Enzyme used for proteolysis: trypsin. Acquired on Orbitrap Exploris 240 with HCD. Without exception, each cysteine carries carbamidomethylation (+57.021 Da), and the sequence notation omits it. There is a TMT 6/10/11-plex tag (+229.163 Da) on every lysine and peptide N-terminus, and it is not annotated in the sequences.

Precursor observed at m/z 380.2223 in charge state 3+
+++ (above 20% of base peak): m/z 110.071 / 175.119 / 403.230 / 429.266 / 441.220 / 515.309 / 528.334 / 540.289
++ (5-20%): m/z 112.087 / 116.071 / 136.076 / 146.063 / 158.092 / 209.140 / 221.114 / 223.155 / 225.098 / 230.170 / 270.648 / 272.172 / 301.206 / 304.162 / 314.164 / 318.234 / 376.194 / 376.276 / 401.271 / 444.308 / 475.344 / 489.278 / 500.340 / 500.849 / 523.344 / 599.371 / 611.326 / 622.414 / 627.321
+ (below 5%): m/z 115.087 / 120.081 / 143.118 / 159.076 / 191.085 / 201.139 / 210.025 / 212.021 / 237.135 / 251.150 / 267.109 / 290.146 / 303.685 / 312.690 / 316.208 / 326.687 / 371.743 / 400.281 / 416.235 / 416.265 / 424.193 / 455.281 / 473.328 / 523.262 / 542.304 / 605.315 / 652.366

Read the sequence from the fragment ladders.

The precursor sits at m/z 380.2223 with charge 3+, so the neutral mass is 1137.645 Da.

y series | from C-terminus | start H2O + H+ (19.018):
y1 175.119: +156.101 = R
y2 304.162: +129.043 = E
y3 441.220: +137.058 = H
y4 540.289: +99.069 = V
y5 611.326: +71.037 = A
Subtracting the last y ion from MH+: 527.33 = a gap of unknown composition

b series (read from the N-terminus; start 1.007, a proton):
b1 301.206: +300.199 = A with the terminal +229.16
b2 429.266: +128.060 = Q
b3 528.334: +99.068 = V
b4 599.371: +71.037 = A

The matched peptide reads AQVAVHER and has a calculated mass of 1137.646 Da.

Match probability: 99%
Identified fragments:
  110.071 immonium H
  112.087 immonium R-17
  158.092 y1-17
  175.119 y1
  209.140 VH-28 internal
  221.114 y3^2+
  230.170 tag ion
  237.135 VH internal
  267.109 HE internal
  270.648 y4^2+
  301.206 b1
  304.162 y2
  401.271 a2
  424.193 y3-17
  429.266 b2
  441.220 y3
  500.340 a3
  523.262 y4-17
  528.334 b3
  540.289 y4
  599.371 b4
  611.326 y5